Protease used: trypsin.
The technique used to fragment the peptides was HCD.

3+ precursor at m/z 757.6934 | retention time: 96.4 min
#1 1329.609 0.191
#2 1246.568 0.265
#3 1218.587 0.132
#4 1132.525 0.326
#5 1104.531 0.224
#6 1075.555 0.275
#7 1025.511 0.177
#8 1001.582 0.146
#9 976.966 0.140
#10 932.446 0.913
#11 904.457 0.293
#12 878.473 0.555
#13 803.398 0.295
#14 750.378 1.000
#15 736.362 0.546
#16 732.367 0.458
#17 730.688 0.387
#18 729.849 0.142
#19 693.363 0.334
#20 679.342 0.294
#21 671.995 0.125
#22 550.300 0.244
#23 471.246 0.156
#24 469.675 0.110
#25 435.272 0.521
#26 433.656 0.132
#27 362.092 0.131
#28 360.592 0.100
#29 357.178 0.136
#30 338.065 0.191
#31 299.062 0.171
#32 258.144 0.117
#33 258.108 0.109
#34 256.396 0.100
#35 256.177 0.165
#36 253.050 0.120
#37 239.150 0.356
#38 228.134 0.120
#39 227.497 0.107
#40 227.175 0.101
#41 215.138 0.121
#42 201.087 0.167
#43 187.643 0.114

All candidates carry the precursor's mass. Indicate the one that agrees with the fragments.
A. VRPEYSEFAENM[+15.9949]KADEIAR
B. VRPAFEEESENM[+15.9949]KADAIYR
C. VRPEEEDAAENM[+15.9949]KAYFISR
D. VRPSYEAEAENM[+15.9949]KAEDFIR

Option D: VRPSYEAEAENM[+15.9949]KAEDFIR. b and y ions that find a matching peak: 2 for A, 1 for B, 1 for C and 12 for D.

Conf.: almost certain
Assignments:
int EA	201.087
b2-NH3	239.150
b2	256.177
y3	435.272
y4	550.300
y5	679.342
b6	732.367
precursor-CH4SO+++	736.362
y6	750.378
b7	803.398
y7	878.473
a8	904.457
b8	932.446
y8	1025.511
y9-CH4SO	1075.555
a10	1104.531
b10	1132.525
b11	1246.568
b12-CH4SO	1329.609